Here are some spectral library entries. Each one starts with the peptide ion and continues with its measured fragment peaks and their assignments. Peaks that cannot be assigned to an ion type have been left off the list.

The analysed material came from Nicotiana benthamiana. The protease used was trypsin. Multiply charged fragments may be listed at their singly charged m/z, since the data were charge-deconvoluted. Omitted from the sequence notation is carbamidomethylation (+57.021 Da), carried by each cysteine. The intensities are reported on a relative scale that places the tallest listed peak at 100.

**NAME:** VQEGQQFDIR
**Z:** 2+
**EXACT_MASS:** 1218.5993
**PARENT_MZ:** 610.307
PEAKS
[101.071,11] = Q immonium
[120.081,10] = F immonium
[158.092,4] = y1-NH3
[175.119,20] = y1
[200.139,5] = a2
[211.108,21] = b2-NH3
[228.134,41] = b2
[288.203,61] = y2
[297.119,6] = internal QEG-H2O
[315.130,5] = internal QEG
[357.177,5] = b3
[403.230,10] = y3
[550.299,12] = y4
[678.357,15] = y5
[806.417,5] = y6
[863.437,43] = y7
[974.465,12] = y8-H2O
[992.480,100] = y8
[1102.528,14] = y9-H2O
[1103.512,11] = y9-NH3
ID confidence: high, 99%

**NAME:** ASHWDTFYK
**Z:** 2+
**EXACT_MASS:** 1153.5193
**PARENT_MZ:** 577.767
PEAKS
[110.072,88] = H immonium
[120.081,44] = F immonium
[129.102,59] = y1-H2O
[130.086,44] = y1-NH3
[131.082,8] = a2
[136.076,100] = Y immonium
[147.113,74] = y1
[159.076,9] = b2
[159.092,55] = W immonium
[221.128,20] = internal TF-CO
[225.098,18] = internal SH
[249.123,9] = internal TF
[278.125,24] = b3-H2O
[292.165,8] = y2-H2O
[296.135,36] = b3
[296.150,9] = internal HW-CO
[310.176,43] = y2
[324.146,12] = internal HW
[346.140,5] = internal DTF-H2O
[364.150,8] = internal DTF
[403.161,7] = internal WDT
[439.173,7] = internal HWD
[457.244,9] = y3
[482.215,6] = b4
[558.292,23] = y4
[597.242,12] = b5
[673.319,25] = y5
[680.279,12] = b6-H2O
[698.290,13] = b6
[817.363,10] = a7
[827.347,16] = b7-H2O
[845.358,17] = b7
[859.399,78] = y6
[996.457,72] = y7
[1008.421,5] = b8
[1083.490,19] = y8
[1154.528,28] = p
ID confidence: high, 99%

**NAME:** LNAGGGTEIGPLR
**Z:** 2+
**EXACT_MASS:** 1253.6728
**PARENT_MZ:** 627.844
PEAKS
[101.071,8] = internal AG-CO
[102.055,5] = E immonium
[112.087,3] = R-NH3 immonium
[129.066,4] = internal AG
[141.066,3] = internal GT-H2O
[143.118,3] = internal IG-CO
[158.092,12] = y1-NH3
[159.076,5] = internal GT
[171.113,2] = internal IG
[175.119,26] = y1
[186.087,16] = internal NA
[200.139,11] = a2
[211.108,20] = b2-NH3
[215.139,7] = internal EI-CO
[228.134,85] = b2
[243.109,5] = internal NAG
[243.134,3] = internal EI
[282.145,3] = b3-NH3
[299.172,17] = b3
[339.166,4] = b4-NH3
[368.229,4] = y3-NH3
[385.256,10] = y3
[425.249,4] = y4-NH3
[442.277,49] = y4
[555.362,28] = y5
[684.404,18] = y6
[785.452,15] = y7
[842.473,26] = y8
[881.482,5] = y9-H2O
[899.495,47] = y9
[938.507,3] = y10-H2O
[956.516,100] = y10
[1009.542,5] = y11-H2O
[1027.553,92] = y11
[1124.570,3] = y12-NH3
[1141.597,10] = y12
ID confidence: high, 99%